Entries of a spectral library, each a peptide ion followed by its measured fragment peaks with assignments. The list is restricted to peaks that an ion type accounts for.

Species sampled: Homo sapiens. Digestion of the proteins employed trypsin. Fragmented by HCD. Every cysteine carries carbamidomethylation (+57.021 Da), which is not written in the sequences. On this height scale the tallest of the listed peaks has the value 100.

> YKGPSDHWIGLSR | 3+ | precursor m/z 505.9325
110.072 6 imm. H
127.088 5 internal-GP-CO
136.077 22 imm. Y
155.082 4 internal-GP
158.094 1 y1-NH3
159.093 18 imm. W
175.120 7 y1
245.127 4 y2-NH3
262.152 3 y2
275.142 5 b2-NH3
292.168 10 b2
324.148 3 internal-HW
357.142 2 internal-GPSD
375.236 2 y3
393.186 2 b7++
415.232 1 y4-NH3
432.259 43 y4
434.746 9 y7++
451.578 5 y12+++
486.226 3 b8++
492.257 3 y8++
499.932 2 precursor-H2O+++
535.775 3 y9++
545.344 38 y5
584.303 15 y10++
603.809 15 y11-H2O++
612.814 100 y11++
676.862 11 y12++
731.425 30 y6
785.363 11 b7
868.485 10 y7
983.514 3 y8
1070.543 6 y9
Estimated probability: 0.99